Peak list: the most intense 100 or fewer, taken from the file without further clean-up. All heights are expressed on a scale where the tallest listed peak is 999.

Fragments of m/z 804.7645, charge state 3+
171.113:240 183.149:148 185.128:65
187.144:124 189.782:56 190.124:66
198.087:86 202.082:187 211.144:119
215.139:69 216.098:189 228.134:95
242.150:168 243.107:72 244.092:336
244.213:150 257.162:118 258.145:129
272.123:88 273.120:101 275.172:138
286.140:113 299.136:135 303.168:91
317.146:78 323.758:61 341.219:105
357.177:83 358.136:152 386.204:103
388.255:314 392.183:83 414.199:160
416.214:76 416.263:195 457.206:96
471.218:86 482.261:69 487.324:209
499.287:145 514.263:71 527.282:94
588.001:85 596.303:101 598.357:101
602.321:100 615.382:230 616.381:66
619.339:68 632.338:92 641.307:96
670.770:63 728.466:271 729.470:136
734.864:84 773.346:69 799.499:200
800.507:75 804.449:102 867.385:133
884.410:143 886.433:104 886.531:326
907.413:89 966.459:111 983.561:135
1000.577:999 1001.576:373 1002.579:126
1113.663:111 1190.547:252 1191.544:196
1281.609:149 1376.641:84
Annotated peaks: 275.17 (y2), 388.26 (y3), 487.32 (y4), 615.38 (y5), 728.47 (y6), 799.50 (y7), 886.53 (y8), 1000.58 (y9), 1113.66 (y10), 171.11 (b2), 286.14 (b3), 414.20 (b4), 527.28 (b5), 884.41 (b8), 257.16 (y2-H2O), 598.36 (y5-NH3), 983.56 (y9-NH3), 867.39 (b8-NH3), 966.46 (b9-NH3), 1281.61 (b12-H2O), 258.15 (a3), 386.20 (a4), 499.29 (a5), 185.13 (internal-AI), 187.14 (internal-TI-CO), 198.09 (internal-TN-H2O), 202.08 (internal-NS), 215.14 (internal-TI), 216.10 (internal-TN), 228.13 (internal-QV), 242.15 (internal-QL), 243.11 (internal-NQ), 244.09 (internal-DQ), 273.12 (internal-NSA), 299.14 (internal-TNT-H2O), 317.15 (internal-TNT), 341.22 (internal-IQV), 357.18 (internal-IDQ), 358.14 (internal-DNQ), 416.21 (internal-VTNT), 457.21 (internal-DNQV), 471.22 (internal-QLDN), 616.38 (y5 M+1), 729.47 (y6 M+1), 800.51 (y7 M+1), 1001.58 (y9 M+1), 1002.58 (y9 M+2)
Likeliest peptide: GIDQLDNQVTNTINSAIQVIQK
Posterior probability: 0.99
Modifications: none; Monoisotopic mass: 2411.2656 Da; Precursor error: +2.5 ppm; Explained intensity: 74%; Backbone bonds with an ion: 14 of 21; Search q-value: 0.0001; Measured neutral mass: 2411.272 Da

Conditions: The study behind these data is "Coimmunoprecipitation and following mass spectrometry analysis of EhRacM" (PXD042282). Species: Entamoeba histolytica HM-1:IMSS. The study asks which proteins bind the Rho small GTPase EhRacM, a negative regulator of macropinocytosis in Entamoeba histolytica. HA-tagged EhRacM and an empty HA vector (mock) were expressed in trophozoites, crosslinked, and immunoprecipitated with anti-HA. Three independent co-IP pairs were analysed by shotgun proteomics. Sample details: strain: HM-1:IMSS; material: trophozoites; genotype: HA-EhRacM overexpression; treatment: DSP crosslinking; medium: BIS medium; extract: anti-HA co-immunoprecipitation eluate. The protease used was trypsin. The peptides were measured on Orbitrap Fusion Lumos.